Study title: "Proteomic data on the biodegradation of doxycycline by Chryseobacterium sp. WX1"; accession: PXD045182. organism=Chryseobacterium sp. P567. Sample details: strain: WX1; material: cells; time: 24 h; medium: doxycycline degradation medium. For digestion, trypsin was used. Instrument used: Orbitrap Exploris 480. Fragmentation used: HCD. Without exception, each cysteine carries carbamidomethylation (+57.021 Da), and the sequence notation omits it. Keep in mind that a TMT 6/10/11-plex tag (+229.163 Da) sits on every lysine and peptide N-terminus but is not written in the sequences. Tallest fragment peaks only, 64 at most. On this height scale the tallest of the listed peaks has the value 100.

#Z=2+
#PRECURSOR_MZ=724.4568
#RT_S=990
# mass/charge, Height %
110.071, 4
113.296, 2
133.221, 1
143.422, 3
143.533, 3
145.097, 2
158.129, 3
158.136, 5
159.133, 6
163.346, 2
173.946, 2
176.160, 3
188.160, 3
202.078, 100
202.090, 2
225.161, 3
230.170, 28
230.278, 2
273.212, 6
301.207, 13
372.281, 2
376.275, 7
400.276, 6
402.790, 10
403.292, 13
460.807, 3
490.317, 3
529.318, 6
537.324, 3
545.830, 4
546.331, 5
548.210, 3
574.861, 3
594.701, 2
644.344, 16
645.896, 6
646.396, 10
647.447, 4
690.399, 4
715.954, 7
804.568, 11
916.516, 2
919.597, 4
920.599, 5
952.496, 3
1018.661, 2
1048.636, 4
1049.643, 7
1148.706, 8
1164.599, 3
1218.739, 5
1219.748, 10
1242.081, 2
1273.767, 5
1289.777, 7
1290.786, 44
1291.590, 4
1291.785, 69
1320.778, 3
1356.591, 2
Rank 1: AVEDAKK, probability 95%
PTMs: only the fixed ones
Elemental formula: C56[13C]12H117N12[15N]3O18
Cleavages seen: 5 of 6
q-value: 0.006
Neutral mass: 1446.899 Da
Fragment matches:
230.170 cleaved tag
644.344 b4
301.207 b1
804.568 y3
376.275 y1
273.212 a1
529.318 b3
400.276 b2
1048.636 y5
919.597 y4
372.281 a2